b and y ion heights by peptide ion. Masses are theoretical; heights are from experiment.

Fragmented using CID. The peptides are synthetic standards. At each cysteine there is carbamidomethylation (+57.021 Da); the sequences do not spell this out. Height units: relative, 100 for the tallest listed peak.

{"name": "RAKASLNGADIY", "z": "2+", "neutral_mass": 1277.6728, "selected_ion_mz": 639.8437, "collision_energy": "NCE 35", "peakList": [[228.146, 2, "b2"], [295.165, 3, "y2"], [356.240, 3, "b3"], [371.222, 2, "b7++"], [399.733, 2, "b8++"], [410.192, 1, "y3"], [427.278, 8, "b4"], [435.251, 5, "b9++"], [492.765, 100, "b10++"], [514.310, 3, "b5"], [526.275, 11, "y10++"], [549.307, 29, "b11++"], [627.394, 7, "b6"], [741.437, 7, "b7"], [798.458, 2, "b8"], [852.410, 2, "y8"], [869.495, 6, "b9"], [984.522, 10, "b10"]]}

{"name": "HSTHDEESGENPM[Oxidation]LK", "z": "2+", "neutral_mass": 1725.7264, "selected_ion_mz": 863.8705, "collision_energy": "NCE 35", "peakList": [[504.285, 50, "y4"], [510.737, 5, "y9++"], [555.210, 5, "b10++"], [578.232, 20, "b5"], [612.232, 35, "b11++"], [618.328, 55, "y5"], [660.758, 15, "b12++"], [701.301, 45, "y12++"], [734.276, 100, "b13++"], [747.371, 10, "y6"], [751.825, 15, "y13++"], [790.818, 75, "b14++"], [795.341, 75, "y14++"], [804.392, 35, "y7"], [836.317, 65, "b7"], [891.424, 40, "y8"], [923.349, 15, "b8"], [1020.467, 30, "y9"], [1109.413, 35, "b10"], [1149.509, 40, "y10"], [1223.456, 70, "b11"], [1264.536, 25, "y11"], [1401.595, 20, "y12"], [1502.643, 10, "y13"]]}

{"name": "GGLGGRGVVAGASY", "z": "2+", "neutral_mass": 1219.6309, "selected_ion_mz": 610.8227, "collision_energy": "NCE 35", "peakList": [[182.081, 5, "y1"], [228.134, 2, "b3"], [269.113, 52, "y2"], [285.156, 1, "b4"], [327.688, 1, "b8++"], [340.150, 4, "y3"], [397.172, 10, "y4"], [412.741, 2, "b10++"], [440.238, 2, "y9++"], [441.251, 5, "b11++"], [468.209, 52, "y5"], [468.749, 11, "y10++"], [476.770, 30, "b12++"], [497.259, 16, "y11++"], [498.278, 11, "b6"], [520.286, 96, "b13++"], [553.801, 17, "y12++"], [555.300, 3, "b7"], [567.277, 36, "y6"], [582.312, 8, "y13++"], [654.368, 43, "b8"], [666.346, 2, "y7"], [723.367, 4, "y8"], [753.437, 86, "b9"], [824.474, 63, "b10"], [881.495, 17, "b11"], [936.490, 3, "y10"], [952.532, 100, "b12"], [993.511, 5, "y11"], [1039.564, 6, "b13"]]}

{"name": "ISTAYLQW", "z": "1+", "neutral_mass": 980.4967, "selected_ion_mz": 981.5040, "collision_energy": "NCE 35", "peakList": [[333.156, 4, "y2"], [446.240, 10, "y3"], [536.271, 22, "b5"], [609.303, 12, "y4"], [649.356, 37, "b6"], [680.340, 4, "y5"], [777.414, 100, "b7"], [781.388, 10, "y6"], [868.420, 4, "y7"]]}

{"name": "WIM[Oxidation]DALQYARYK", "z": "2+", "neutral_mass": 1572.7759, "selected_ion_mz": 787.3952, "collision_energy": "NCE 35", "peakList": [[300.171, 29, "b2"], [310.176, 14, "y2"], [447.206, 14, "b3"], [466.277, 29, "y3"], [537.314, 43, "y4"], [562.233, 29, "b4"], [632.811, 14, "b10++"], [633.270, 29, "b5"], [637.814, 86, "y10++"], [694.356, 29, "y11++"], [700.378, 86, "y5"], [714.342, 29, "b11++"], [746.354, 71, "b6"], [828.436, 86, "y6"], [941.520, 57, "y7"], [1012.557, 100, "y8"], [1127.584, 43, "y9"], [1264.614, 14, "b10"], [1274.620, 43, "y10"], [1427.678, 14, "b11"]]}

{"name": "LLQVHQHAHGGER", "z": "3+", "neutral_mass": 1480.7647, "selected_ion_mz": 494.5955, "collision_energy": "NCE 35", "peakList": [[175.119, 3, "y1"], [209.606, 2, "y4++"], [227.175, 14, "b2"], [278.135, 9, "y5++"], [296.184, 4, "b5++"], [304.162, 2, "y2"], [313.654, 7, "y6++"], [355.234, 16, "b3"], [361.183, 2, "y3"], [382.183, 8, "y7++"], [418.204, 17, "y4"], [428.743, 7, "b7++"], [446.213, 13, "y8++"], [454.302, 6, "b4"], [464.262, 19, "b8++"], [514.742, 64, "y9++"], [532.791, 12, "b9++"], [555.263, 20, "y5"], [561.302, 3, "b10++"], [564.276, 75, "y10++"], [589.812, 2, "b11++"], [591.361, 9, "b5"], [626.300, 9, "y6"], [628.306, 100, "y11++"], [654.334, 12, "b12++"], [684.848, 22, "y12++"], [719.420, 2, "b6"], [763.359, 7, "y7"], [856.479, 3, "b7"], [891.418, 2, "y8"], [927.516, 4, "b8"]]}

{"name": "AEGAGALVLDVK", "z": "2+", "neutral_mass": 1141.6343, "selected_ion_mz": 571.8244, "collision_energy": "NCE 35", "peakList": [[201.087, 6, "b2"], [246.181, 5, "y2"], [258.108, 3, "b3"], [329.146, 6, "b4"], [361.208, 10, "y3"], [386.167, 2, "b5"], [443.274, 2, "y9++"], [457.204, 6, "b6"], [471.785, 6, "y10++"], [474.292, 12, "y4"], [536.306, 100, "y11++"], [669.357, 7, "b8"], [686.445, 18, "y6"], [757.482, 7, "y7"], [782.441, 7, "b9"], [814.503, 28, "y8"], [885.540, 4, "y9"], [897.468, 9, "b10"], [942.562, 32, "y10"], [996.536, 3, "b11"]]}

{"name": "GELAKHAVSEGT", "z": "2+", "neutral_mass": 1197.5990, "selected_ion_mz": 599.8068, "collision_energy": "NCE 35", "peakList": [[187.071, 6, "b2"], [300.155, 11, "b3"], [306.130, 1, "y3"], [371.193, 9, "b4"], [393.162, 17, "y4"], [403.730, 5, "b8++"], [447.246, 11, "b9++"], [450.233, 9, "y9++"], [492.230, 7, "y5"], [499.287, 2, "b5"], [506.775, 45, "y10++"], [511.767, 58, "b10++"], [540.278, 60, "b11++"], [563.267, 5, "y6"], [571.296, 2, "y11++"], [636.346, 1, "b6"], [700.326, 16, "y7"], [707.383, 23, "b7"], [806.452, 100, "b8"], [828.421, 15, "y8"], [893.484, 19, "b9"], [899.458, 13, "y9"], [1012.542, 4, "y10"], [1022.527, 6, "b10"]]}